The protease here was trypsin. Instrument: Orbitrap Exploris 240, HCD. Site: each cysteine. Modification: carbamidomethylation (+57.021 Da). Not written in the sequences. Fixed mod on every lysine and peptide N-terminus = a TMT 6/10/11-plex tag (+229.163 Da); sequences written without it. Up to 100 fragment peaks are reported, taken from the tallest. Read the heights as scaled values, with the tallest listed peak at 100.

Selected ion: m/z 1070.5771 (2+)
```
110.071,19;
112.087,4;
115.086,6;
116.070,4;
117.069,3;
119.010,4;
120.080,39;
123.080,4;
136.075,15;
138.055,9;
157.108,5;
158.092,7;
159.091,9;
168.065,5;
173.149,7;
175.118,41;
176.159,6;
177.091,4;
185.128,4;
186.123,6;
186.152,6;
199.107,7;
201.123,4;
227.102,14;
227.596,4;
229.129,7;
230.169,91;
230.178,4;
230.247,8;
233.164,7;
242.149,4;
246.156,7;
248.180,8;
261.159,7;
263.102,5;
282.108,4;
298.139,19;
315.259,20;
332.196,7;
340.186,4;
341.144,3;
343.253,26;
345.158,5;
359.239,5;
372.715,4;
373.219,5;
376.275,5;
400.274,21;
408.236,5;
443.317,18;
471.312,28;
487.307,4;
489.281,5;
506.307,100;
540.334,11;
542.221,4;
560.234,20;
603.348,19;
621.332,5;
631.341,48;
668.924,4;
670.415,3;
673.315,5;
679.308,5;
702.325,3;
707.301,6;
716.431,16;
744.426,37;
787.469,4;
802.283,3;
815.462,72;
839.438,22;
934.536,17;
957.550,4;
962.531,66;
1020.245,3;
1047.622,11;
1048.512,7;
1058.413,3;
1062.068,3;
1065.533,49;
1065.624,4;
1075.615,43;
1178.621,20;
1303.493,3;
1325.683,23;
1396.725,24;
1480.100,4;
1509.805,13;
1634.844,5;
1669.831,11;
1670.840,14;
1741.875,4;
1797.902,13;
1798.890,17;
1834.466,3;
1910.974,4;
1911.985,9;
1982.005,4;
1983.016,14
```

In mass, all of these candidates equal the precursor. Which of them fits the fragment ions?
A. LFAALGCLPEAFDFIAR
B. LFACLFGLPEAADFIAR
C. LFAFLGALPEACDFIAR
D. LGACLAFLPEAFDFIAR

Candidate D. Looking at matched b and y ions, we get 13 for A, 8 for B, 8 for C and 22 for D.

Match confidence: confident
Annotated peaks: imm. R-NH3 112.087, imm. F 120.080, y1-H2O 157.108, y1-NH3 158.092, y1 175.118, internal LA 185.128, internal PE-CO 199.107, internal PE 227.102, y2-NH3 229.129, cleaved tag 230.169, internal FL-CO 233.164, y2 246.156, internal FL 261.159, internal FD 263.102, internal PEA 298.139, a1 315.259, internal LAF 332.196, internal LPE 340.186, b1 343.253, internal ACL 345.158, y3 359.239, b2 400.274, a3 443.317, b3 471.312, y4-NH3 489.281, y4 506.307, internal PEAFD 560.234, a4 603.348, y5 621.332, b4 631.341, internal PEAFDF 707.301, a5 716.431, b5 744.426, a6 787.469, b6 815.462, y7 839.438, a7 934.536, b7 962.531, a8 1047.622, y9-NH3 1048.512, p-NH3^2+ 1062.068, y9 1065.533, b8 1075.615, y10 1178.621, y11 1325.683, y12 1396.725, y13 1509.805, b13 1634.844, y14 1669.831, y14 isotope 1670.840, y16 1797.902, y16 isotope 1798.890